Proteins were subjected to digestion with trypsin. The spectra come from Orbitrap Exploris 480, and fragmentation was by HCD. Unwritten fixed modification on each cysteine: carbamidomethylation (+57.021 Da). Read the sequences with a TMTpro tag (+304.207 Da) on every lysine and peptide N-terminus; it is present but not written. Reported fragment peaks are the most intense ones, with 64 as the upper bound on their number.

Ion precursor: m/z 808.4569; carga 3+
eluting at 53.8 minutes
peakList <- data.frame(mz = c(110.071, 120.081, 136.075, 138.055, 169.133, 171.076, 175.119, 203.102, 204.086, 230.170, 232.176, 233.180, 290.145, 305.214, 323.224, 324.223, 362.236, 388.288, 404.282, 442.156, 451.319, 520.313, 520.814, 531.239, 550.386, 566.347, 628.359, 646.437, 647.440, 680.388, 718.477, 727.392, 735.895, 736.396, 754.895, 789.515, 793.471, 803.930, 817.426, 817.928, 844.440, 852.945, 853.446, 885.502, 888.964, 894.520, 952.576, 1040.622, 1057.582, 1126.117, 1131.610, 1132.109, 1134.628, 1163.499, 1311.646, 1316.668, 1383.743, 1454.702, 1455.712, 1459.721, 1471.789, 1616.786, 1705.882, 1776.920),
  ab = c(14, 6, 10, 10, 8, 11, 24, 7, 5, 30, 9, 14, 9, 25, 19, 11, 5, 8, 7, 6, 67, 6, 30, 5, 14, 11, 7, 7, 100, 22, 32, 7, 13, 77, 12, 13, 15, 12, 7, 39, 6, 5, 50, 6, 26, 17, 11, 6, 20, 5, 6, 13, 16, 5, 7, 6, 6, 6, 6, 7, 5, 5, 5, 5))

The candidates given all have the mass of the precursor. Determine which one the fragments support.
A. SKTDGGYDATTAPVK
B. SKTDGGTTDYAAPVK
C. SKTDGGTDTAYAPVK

B.

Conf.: firm
Fragment assignments:
451.319,y1
550.386,y2
647.440,y3
324.223,y3++
718.477,y4
789.515,y5
952.576,y6
1383.743,y11
1040.622,b4
520.814,b4++
628.359,b7++
1471.789,b9
736.396,b9++
817.928,b10++
1705.882,b11
853.446,b11++
1776.920,b12
888.964,b12++
727.392,b9-H2O++
844.440,b11-H2O++
203.102,internal TT
136.075,Imm-Y
305.214,intact tag